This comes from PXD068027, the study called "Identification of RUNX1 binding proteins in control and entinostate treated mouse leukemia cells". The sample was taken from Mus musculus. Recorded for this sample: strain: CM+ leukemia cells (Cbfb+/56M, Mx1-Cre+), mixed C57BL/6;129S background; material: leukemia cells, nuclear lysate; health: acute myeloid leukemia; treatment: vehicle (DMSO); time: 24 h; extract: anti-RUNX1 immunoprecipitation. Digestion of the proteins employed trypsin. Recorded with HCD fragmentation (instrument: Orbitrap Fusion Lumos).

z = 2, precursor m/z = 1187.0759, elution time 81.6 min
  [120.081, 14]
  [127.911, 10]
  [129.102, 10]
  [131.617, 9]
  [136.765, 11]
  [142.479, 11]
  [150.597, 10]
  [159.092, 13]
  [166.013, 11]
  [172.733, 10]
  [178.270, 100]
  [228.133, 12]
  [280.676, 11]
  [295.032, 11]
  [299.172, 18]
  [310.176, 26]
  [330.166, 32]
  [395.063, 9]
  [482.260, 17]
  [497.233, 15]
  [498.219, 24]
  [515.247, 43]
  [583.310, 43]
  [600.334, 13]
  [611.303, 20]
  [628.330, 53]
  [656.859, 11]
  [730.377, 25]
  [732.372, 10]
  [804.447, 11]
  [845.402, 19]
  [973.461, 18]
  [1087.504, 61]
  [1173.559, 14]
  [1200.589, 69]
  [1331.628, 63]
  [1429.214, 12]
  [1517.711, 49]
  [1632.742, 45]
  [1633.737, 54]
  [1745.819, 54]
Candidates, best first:
- TDIANILDWMLNQDFTTAYK [0.99]
Elemental formula: C107H161N25O34S
Monoisotopic mass: 2372.1358 Da
Mass error: +0.6 ppm
Cleavages seen: 14 of 19
Precursor neutral mass: 2372.137 Da
Assignments: 1200.589 y10; 1331.628 y11; 1087.504 y9; 1633.737 y13 isotope; 1745.819 y14; 628.330 b6; 1517.711 y12; 1632.742 y13; 583.310 y5; 515.247 b5; 330.166 b3; 310.176 y2; 730.377 y6; 498.219 b5-NH3; 611.303 b6-NH3; 845.402 y7; 299.172 internal IAN; 973.461 y8; 482.260 y4; 497.233 b5-H2O; 1173.559 b10; 120.081 imm(F); 159.092 imm(W); 600.334 a6; 228.133 internal NI; 129.102 y1-H2O